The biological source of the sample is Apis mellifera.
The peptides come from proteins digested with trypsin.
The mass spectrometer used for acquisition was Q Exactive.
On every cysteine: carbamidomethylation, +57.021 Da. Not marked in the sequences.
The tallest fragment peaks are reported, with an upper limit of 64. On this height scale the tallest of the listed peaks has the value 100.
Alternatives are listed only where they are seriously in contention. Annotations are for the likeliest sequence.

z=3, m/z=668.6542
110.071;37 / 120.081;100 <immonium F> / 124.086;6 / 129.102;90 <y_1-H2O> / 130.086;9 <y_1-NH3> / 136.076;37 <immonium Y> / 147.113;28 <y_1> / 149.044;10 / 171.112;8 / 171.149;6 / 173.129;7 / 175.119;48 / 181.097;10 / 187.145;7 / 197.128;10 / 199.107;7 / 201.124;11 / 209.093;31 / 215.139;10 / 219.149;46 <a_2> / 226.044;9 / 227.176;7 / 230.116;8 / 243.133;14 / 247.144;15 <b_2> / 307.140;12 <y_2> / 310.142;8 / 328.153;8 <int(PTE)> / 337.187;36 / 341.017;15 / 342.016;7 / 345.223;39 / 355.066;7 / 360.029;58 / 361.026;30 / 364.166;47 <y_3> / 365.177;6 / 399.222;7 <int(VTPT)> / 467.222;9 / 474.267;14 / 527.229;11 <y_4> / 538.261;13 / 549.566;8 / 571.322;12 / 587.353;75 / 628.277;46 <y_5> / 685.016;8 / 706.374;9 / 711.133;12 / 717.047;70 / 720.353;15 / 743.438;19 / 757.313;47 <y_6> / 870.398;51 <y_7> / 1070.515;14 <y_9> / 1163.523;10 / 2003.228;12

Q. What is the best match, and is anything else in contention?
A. FVTPTEMQSLLETYGCK (prob. 99%)

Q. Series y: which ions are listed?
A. y1, y2, y3, y4, y5, y6, y7 and y9.